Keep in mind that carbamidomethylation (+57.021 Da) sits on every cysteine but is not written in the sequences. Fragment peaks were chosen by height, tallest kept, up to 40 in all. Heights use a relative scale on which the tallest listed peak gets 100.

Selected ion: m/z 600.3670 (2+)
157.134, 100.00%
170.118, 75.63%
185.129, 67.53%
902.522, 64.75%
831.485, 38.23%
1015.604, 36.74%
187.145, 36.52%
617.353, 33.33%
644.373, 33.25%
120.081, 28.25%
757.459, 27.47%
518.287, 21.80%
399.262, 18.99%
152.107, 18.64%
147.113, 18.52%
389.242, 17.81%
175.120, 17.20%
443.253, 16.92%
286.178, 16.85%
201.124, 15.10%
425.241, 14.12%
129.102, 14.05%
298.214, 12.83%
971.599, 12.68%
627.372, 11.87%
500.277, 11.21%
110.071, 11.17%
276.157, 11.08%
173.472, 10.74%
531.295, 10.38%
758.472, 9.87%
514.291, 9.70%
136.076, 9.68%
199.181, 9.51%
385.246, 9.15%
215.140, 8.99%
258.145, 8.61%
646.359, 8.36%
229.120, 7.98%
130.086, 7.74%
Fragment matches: 147.113 [y1 +K], 276.157 [y2 +E], 389.242 [y3 +L], 518.287 [y4 +E], 617.353 [y5 +V], 831.485 [y6 +K(+86.04)], 902.522 [y7 +A], 1015.604 [y8 +L], 185.129 [b2 +AL], 298.214 [b3 +L], 129.102 [y1-H2O], 130.086 [y1-NH3], 258.145 [y2-H2O], 500.277 [y4-H2O], 443.253 [y7-NH3++], 157.134 [a2], 201.124 [internal-VE-CO], 229.120 [internal-VE], 286.178 [internal-AK(+86.04)], 385.246 [internal-AK(+86.04)V], 399.262 [internal-LAK(+86.04)], 514.291 [internal-AK(+86.04)VE]
Possible identities:
1) ALLAK(+86.04)VELEK (strong, 90%)
Monoisotopic mass: 1198.7173 Da
Precursor mass error: +1.8 ppm
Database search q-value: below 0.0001
Source protein: Rho-associated protein kinase 2 (Rock2, P70336)
Organism: Mus musculus
Measured neutral mass: 1198.719 Da

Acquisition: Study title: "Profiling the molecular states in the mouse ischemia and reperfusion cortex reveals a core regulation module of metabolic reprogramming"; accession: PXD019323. Organism of origin: Mus musculus. Proteolytic enzyme: trypsin. Spectra were acquired by HCD fragmentation; the instrument was Q Exactive Plus.